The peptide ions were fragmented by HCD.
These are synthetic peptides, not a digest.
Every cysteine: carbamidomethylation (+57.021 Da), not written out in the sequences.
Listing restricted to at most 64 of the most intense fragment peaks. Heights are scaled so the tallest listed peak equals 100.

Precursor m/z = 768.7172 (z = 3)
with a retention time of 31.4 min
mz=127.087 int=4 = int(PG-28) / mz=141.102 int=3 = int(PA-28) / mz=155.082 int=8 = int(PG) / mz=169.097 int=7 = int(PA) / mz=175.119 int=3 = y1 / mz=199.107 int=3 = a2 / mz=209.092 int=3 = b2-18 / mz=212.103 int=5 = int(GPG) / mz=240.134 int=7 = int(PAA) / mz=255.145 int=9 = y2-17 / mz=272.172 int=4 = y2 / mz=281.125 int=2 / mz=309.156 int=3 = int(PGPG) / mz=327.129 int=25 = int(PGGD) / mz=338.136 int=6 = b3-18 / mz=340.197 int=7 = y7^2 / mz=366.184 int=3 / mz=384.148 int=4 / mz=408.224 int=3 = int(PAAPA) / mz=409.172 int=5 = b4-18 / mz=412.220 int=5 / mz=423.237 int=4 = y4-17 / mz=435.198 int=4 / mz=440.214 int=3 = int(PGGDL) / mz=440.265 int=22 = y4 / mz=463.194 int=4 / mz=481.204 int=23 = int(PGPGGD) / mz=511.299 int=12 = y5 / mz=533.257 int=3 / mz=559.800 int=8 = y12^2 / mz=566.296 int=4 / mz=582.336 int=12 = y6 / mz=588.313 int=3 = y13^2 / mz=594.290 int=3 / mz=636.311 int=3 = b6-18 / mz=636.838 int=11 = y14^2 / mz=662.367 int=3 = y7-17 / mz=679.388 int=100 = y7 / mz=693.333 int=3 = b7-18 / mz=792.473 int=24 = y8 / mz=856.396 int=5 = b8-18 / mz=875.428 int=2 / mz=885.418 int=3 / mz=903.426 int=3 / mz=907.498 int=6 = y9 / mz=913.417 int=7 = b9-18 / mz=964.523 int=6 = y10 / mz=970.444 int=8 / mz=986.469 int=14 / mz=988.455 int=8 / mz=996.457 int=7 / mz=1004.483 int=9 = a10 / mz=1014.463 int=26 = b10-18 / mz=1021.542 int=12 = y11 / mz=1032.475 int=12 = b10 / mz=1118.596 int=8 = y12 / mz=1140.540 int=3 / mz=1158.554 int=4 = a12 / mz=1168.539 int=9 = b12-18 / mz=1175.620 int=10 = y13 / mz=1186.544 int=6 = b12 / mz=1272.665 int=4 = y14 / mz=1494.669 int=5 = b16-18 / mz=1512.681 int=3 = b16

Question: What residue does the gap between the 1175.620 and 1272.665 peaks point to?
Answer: The gap equals 97.045 and corresponds to proline (P), which has a residue mass of 97.053.

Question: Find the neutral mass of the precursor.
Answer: Using (m/z − 1.00728) × 3, the mass is 2303.130 Da.

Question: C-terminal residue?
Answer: R = arginine.

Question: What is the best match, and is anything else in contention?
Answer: EPEAARGYGTPGPGGDLPAAPAPR
Conf.: very strong
Competing matches: none

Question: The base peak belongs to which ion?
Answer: The peak at m/z 679.388 is y7: the last 7 residues (PAAPAPR), charge 1+.

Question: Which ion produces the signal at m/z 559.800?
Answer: The ion observed at m/z 559.800 is y12^2. It represents the last 12 residues (PGGDLPAAPAPR), charge 2+.

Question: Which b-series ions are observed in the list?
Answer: b10, b12 and b16.

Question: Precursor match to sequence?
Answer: The computed m/z is 768.7171; the error is therefore +0.1 ppm.